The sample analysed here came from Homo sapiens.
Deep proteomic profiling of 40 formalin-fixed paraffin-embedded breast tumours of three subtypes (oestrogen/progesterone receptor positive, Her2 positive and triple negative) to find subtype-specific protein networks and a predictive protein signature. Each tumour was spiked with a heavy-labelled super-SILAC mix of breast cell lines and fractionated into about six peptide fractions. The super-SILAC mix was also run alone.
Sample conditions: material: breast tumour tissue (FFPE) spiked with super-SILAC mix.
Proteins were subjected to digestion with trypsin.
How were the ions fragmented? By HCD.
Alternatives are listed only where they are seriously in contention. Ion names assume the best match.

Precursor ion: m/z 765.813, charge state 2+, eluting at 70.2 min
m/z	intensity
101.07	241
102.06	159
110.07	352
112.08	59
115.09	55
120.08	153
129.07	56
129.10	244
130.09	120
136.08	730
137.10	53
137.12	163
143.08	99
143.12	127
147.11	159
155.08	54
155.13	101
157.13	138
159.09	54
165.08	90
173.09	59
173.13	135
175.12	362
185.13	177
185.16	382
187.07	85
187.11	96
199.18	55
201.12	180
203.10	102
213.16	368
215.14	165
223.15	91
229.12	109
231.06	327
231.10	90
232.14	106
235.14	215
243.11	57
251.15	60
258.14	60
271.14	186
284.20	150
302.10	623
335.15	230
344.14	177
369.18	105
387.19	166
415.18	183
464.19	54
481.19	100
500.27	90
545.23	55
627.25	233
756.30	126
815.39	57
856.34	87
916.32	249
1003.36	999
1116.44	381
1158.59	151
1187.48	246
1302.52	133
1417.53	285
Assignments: 1003.36 y7+; 136.08 Imm-Y; 302.10 internal N(deam)DA; 1116.44 y8+; 175.12 y1+; 231.06 internal N(deam)D; 1417.53 y11+; 916.32 y6+; 1187.48 y9+; 627.25 y4+; 335.15 y2+; 415.18 b4+; 201.12 a2+; 185.13 internal AL; 344.14 b3+; 387.19 a4+; 102.06 Imm-E; 157.13 internal AL-CO; 1302.52 y10+; 756.30 y5+; 229.12 b2+; 187.07 internal DA; 464.19 y3+
Putative peptide: IN(deam)DALSC(cam)EYEC(cam)R
Est. probability: 0.99
Other candidates: -
Calculated monoisotopic mass: 1529.6126 Da
Explained intensity: 55%
Bond coverage: 11 of 11
Taxon: Homo sapiens
Measured neutral mass: 1529.611 Da
Order not fixed by the main ion series: none